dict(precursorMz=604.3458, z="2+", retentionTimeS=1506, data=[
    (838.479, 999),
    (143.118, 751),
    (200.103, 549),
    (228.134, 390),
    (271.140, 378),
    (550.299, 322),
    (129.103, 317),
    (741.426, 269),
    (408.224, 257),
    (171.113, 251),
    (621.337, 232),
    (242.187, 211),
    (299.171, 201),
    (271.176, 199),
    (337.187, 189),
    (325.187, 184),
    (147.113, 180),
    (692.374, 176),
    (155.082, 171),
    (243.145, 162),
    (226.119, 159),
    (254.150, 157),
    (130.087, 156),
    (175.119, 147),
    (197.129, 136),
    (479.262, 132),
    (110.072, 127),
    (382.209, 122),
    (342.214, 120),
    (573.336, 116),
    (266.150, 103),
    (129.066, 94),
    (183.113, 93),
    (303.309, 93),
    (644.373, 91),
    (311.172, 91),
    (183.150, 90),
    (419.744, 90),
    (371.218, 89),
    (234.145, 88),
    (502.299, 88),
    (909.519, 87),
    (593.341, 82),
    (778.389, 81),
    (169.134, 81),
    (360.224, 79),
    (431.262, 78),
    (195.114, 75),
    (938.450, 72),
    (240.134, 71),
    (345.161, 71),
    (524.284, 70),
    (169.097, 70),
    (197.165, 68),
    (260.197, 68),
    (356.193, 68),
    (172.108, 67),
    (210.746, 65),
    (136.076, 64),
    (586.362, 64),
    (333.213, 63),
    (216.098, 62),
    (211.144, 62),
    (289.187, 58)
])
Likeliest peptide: VAGAAPPAAAAAAAK
Probability: 99%
Molecular formula: C53H90N16O16 | Calculated mass: 1206.6721 Da | Error: +4.1 ppm | Intensity explained: 63% | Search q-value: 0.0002 | Observed mass: 1206.677 Da
Peaks accounted for: 129.103 (y1-H2O) | 130.087 (y1-NH3) | 143.118 (a2) | 147.113 (y1) | 171.113 (b2) | 200.103 (internal-AGA) | 228.134 (b3) | 240.134 (internal-AAP) | 266.150 (internal-APP) | 271.140 (internal-AGAA) | 271.176 (y3-H2O) | 289.187 (y3) | 299.171 (b4) | 311.172 (internal-PAAA) | 337.187 (internal-AAPP) | 342.214 (y4-H2O) | 360.224 (y4) | 371.218 (y9++) | 382.209 (internal-PAAAA) | 408.224 (internal-PPAAA) | 419.744 (y10++) | 431.262 (y5) | 479.262 (internal-PPAAAA) | 502.299 (y6) | 573.336 (y7) | 644.373 (y8) | 741.426 (y9) | 838.479 (y10) | 909.519 (y11)

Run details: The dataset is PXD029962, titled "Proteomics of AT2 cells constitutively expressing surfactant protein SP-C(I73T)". organism=Mus musculus. Recorded for this sample: strain: C57BL/6J; material: isolated lung alveolar type 2 cells; genotype: wild type (WT/CreERT). Cleaved with trypsin. Mass spectrometer Q Exactive HF, fragmentation HCD.